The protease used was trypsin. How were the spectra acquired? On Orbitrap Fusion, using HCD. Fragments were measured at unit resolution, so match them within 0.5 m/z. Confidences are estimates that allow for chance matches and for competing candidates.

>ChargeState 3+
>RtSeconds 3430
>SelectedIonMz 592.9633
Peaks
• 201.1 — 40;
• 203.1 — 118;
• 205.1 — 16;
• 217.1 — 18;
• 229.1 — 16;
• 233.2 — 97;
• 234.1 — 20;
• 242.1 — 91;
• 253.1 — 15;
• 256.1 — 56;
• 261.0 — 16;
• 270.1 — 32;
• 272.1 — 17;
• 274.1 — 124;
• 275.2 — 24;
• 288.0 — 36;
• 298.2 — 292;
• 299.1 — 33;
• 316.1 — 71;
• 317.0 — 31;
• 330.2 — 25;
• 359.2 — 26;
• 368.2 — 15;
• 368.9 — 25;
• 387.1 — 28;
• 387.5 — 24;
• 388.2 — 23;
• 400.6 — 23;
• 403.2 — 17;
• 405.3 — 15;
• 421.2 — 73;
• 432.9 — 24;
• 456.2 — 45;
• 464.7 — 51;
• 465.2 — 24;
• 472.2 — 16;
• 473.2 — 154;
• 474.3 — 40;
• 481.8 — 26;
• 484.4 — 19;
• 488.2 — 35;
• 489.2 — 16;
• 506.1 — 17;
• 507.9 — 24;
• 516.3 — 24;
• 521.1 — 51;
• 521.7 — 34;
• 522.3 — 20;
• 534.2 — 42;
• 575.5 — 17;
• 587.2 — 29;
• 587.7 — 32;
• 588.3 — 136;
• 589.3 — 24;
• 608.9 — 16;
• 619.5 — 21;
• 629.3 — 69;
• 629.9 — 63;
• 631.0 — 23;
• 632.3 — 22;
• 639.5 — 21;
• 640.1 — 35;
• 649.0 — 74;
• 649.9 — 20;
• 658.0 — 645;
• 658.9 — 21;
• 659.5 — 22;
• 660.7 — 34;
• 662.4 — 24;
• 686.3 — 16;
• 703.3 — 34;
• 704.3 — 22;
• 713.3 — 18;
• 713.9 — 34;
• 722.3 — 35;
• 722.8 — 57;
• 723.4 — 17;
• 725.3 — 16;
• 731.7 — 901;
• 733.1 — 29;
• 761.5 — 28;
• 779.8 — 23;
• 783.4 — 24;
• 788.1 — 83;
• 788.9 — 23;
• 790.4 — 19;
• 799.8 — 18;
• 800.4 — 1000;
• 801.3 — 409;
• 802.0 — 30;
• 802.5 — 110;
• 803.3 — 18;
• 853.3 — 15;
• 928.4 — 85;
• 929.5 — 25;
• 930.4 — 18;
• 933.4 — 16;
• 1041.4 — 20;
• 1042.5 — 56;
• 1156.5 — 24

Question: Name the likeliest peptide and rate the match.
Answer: DSLFGTDLKPDDAINR
Posterior probability: 99%
Also possible: none

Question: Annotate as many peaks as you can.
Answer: y7 800.4; y13²⁺ 731.7; y12²⁺ 658.0; y7 isotope 801.3; b3-H2O 298.2; y4 473.2; y5 588.3; b2 203.1; y8 928.4; y14²⁺ 788.1; b3 316.1; y11²⁺ 629.3; y4 isotope 474.3; y6 703.3; b15²⁺ 802.0; y8 isotope 929.5; y5 isotope 589.3; y10 1156.5

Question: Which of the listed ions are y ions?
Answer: y4, y5, y6, y7, y8, y10, y11, y12, y13 and y14.

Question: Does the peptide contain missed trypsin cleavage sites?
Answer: The peptide contains none.